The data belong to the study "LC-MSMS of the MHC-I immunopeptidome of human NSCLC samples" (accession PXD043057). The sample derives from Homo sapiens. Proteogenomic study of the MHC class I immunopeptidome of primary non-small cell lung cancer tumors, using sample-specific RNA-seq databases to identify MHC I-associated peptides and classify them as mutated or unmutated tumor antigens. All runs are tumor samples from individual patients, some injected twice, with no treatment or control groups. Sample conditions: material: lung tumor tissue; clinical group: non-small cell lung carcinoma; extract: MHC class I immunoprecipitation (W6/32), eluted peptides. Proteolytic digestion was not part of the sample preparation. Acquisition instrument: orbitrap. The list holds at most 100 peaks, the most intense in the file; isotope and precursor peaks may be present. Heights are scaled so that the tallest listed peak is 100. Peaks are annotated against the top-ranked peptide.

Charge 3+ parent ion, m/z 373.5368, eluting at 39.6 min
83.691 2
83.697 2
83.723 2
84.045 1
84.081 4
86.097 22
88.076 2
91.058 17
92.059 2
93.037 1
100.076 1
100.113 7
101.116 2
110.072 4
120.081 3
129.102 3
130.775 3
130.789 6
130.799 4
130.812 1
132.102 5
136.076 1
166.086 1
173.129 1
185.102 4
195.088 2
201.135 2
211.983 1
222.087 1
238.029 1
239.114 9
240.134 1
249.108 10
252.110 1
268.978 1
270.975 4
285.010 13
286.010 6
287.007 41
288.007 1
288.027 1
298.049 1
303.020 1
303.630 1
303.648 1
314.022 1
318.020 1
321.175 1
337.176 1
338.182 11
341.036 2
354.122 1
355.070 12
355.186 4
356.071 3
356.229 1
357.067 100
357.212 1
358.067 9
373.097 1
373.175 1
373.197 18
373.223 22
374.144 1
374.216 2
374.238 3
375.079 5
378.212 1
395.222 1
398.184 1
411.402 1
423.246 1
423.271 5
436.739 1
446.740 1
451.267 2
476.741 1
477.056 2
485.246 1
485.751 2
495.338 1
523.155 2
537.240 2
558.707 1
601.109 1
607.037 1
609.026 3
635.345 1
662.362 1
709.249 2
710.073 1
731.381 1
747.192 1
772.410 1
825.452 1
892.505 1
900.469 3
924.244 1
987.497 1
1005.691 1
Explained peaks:
m/z 132.102: y_1 +L
m/z 239.114: b_2 +TH
m/z 338.182: b_3 +V
m/z 451.267: b_4 +L
m/z 635.345: b_6 +PS
m/z 772.410: b_7 +H
m/z 900.469: b_8 +Q
m/z 987.497: b_9 +S
m/z 485.246: b_9-H2O²⁺
m/z 423.271: a_4
m/z 84.045: imm. Q-NH3
m/z 86.097: imm. L/I
m/z 110.072: imm. H
Candidate: THVLPSHQSL - confident
Precursor error: +0.5 ppm; Cleavages seen: 7 of 9; Protein: SH3 domain-binding protein 2 (SH3BP2, P78314); Protein positions: 540-549; Measured neutral mass: 1117.589 Da